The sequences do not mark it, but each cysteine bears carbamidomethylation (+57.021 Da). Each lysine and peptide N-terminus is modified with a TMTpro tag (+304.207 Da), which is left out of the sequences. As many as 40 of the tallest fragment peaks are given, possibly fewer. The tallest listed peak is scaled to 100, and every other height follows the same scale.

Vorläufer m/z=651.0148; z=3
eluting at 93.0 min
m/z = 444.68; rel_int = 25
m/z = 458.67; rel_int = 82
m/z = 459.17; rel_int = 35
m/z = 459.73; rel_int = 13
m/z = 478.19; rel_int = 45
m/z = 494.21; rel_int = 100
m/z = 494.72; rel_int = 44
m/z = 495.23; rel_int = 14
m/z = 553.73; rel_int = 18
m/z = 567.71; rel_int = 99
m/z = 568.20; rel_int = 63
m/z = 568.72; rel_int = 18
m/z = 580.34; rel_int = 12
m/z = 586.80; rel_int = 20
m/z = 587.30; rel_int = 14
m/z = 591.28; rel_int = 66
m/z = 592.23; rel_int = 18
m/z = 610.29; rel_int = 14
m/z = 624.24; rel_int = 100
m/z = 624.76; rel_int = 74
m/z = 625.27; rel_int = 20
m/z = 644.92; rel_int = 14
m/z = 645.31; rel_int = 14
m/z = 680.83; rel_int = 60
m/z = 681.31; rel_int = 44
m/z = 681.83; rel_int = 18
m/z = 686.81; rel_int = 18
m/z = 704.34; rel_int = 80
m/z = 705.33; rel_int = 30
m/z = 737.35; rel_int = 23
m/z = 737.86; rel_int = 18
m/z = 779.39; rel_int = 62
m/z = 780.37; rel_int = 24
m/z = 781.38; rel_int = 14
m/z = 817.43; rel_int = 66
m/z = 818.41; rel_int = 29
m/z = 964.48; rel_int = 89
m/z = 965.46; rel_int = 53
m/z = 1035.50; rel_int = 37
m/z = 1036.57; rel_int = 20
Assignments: [(478.19, "y4"), (591.28, "y5"), (704.34, "y6"), (817.43, "y7"), (964.48, "y8"), (1035.50, "y9"), (586.80, "y10++"), (779.39, "b4"), (458.67, "b5++"), (494.21, "b6++"), (567.71, "b7++"), (624.24, "b8++"), (680.83, "b9++"), (737.35, "b10++"), (645.31, "prec-H2O+++"), (592.23, "y5 iso1"), (705.33, "y6 iso1"), (780.37, "b4 iso1"), (818.41, "y7 iso1"), (965.46, "y8 iso1"), (1036.57, "y9 iso1")]
Ranking:
* Q(deam)VMDHAFLLLSSER [0.90]
Chemical formula: C80[13C]7H140N20[15N]2O26S
Intensity explained: 69%
Backbone bonds with an ion: 7 of 13
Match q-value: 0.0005
Neutral mass: 1950.023 Da

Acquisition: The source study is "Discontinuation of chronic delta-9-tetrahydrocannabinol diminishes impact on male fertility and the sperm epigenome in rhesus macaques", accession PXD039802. The origin of the sample is Macaca mulatta. Recorded for this sample: run type: fraction series; material: seminal fluid; mixed conditions: pre-THC, moderate THC, heavy THC and post-discontinuation samples plus pooled reference. Digestion of the proteins employed trypsin. The measurements were made on Orbitrap Fusion. Fragment tolerance: 0.5 m/z.